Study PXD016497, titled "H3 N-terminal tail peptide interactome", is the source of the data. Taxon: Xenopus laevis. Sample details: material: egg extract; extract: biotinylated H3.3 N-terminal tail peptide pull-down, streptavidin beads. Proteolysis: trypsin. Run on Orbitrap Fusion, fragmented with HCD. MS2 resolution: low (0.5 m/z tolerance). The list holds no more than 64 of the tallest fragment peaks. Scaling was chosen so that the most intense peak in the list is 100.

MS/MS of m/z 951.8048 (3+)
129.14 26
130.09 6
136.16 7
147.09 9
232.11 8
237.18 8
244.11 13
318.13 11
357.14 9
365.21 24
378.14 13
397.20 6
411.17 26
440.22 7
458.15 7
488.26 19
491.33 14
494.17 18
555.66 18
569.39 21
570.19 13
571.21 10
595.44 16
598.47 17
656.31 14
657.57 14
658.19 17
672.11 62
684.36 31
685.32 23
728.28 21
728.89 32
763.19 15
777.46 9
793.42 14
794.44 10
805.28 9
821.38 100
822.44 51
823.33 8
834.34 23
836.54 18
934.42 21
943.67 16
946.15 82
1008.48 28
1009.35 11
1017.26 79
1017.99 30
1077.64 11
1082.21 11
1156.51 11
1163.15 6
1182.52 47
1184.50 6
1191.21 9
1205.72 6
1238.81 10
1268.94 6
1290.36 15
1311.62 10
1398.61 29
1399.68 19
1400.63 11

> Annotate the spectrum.
129.14 [a1 or y1-H2O], 136.16 [Imm-Y], 147.09 [y1], 244.11 [b2], 378.14 [y3], 411.17 [b8++], 488.26 [b10++], 491.33 [y4], 598.47 [b12++], 656.31 [y11++ or a7], 672.11 [b13++], 684.36 [b7], 728.28 [b14++], 793.42 [a8], 821.38 [b8], 822.44 [b8 isotope], 836.54 [b16++], 946.15 [parent-H2O+++], 1017.26 [y18++], 1082.21 [b20++], 1182.52 [y10], 1238.81 [b23++], 1290.36 [b24++], 1311.62 [y11], 1398.61 [y12], 1399.68 [y12 isotope]

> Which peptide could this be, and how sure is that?
RSGAQAIHPGYGFLSENTEFAELCKK [confident]